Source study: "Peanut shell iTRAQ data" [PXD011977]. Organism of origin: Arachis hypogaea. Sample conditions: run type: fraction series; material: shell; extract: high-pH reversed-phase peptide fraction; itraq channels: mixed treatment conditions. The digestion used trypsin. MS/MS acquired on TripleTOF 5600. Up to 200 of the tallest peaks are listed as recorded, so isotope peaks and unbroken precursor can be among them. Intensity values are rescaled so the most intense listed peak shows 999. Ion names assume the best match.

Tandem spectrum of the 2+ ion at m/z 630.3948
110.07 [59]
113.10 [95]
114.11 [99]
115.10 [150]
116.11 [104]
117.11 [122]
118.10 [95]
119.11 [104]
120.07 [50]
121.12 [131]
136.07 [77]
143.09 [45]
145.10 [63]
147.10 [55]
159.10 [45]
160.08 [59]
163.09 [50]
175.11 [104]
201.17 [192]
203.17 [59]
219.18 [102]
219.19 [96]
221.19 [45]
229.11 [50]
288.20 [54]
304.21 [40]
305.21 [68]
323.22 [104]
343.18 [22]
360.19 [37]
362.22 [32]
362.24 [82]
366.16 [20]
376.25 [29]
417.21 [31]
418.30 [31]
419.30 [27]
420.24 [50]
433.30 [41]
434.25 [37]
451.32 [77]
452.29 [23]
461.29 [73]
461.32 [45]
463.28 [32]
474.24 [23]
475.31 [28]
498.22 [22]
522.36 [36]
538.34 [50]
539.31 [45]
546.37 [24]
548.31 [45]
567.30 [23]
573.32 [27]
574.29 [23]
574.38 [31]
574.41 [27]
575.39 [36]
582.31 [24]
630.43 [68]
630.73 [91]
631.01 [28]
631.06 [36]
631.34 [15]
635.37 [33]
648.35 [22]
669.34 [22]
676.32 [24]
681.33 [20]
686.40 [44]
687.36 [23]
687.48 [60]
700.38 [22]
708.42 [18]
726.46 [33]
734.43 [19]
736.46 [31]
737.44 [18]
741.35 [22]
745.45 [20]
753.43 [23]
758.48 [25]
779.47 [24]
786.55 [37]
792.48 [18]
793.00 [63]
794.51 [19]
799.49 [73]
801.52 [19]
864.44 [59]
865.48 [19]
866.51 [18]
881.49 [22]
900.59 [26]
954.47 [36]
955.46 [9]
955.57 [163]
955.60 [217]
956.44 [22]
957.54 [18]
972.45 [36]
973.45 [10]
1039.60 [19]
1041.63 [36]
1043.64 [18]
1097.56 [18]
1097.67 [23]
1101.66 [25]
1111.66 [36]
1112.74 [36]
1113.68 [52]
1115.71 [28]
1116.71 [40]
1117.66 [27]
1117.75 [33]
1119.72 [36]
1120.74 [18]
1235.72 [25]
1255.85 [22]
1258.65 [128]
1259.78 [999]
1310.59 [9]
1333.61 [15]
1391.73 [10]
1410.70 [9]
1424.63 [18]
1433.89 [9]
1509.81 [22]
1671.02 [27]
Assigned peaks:
474.24 y4
573.32 y5 +V
686.40 y6 +I
799.49 y7 +L
362.24 b1 +(itraq8)-G
461.32 b2 +V
687.48 b4 +LI
786.55 b5 +V
900.59 b6 +N
343.18 y3-NH3
229.11 y4-NH3^2
114.11 reporter
115.10 reporter
116.11 reporter
117.11 reporter
118.10 reporter
119.11 reporter
121.12 reporter
Match: (itraq8)-GVLIVNNAR (good)
Monoisotopic mass: 1258.7664 Da
From protein: Formate dehydrogenase, mitochondrial (Ahy_A05g022553, A0A444Z225)
Position in protein: 281-289